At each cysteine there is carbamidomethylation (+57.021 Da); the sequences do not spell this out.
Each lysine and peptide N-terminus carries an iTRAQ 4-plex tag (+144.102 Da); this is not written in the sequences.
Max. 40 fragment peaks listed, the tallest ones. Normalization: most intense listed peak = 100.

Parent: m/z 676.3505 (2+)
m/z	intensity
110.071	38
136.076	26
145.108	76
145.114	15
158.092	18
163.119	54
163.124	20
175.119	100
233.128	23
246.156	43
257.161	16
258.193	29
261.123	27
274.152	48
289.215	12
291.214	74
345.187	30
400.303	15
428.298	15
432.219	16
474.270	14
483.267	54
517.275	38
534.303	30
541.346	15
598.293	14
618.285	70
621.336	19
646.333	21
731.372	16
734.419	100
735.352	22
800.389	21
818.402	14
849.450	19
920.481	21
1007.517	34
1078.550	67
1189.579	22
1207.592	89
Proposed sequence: EASADLSPYVR (0.99)
Modified residues: only the fixed ones; Monoisotopic mass: 1350.6901 Da; Precursor error: -2.7 ppm; Intensity explained: 62%; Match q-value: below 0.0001
What each peak is: y(1) 175.119; y(4) 534.303; y(5) 621.336; y(6) 734.419; y(7) 849.450; y(8) 920.481; y(9) 1007.517; y(10) 1078.550; b(1) 274.152; b(2) 345.187; b(3) 432.219; b(5) 618.285; b(6) 731.372; b(7) 818.402; y(1)-NH3 158.092; y(2)-NH3 257.161; y(4)-NH3 517.275; b(7)-H2O 800.389; a(1) 246.156; int(PY-CO) 233.128; int(PY) 261.123; immonium Y 136.076; intact tag 145.108

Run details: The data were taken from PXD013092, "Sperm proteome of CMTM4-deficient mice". The origin of the sample is Mus musculus. Sample conditions: material: sperm; itraq mix: Cmtm4 knockout and wild type. Digest: trypsin. Run on Q Exactive.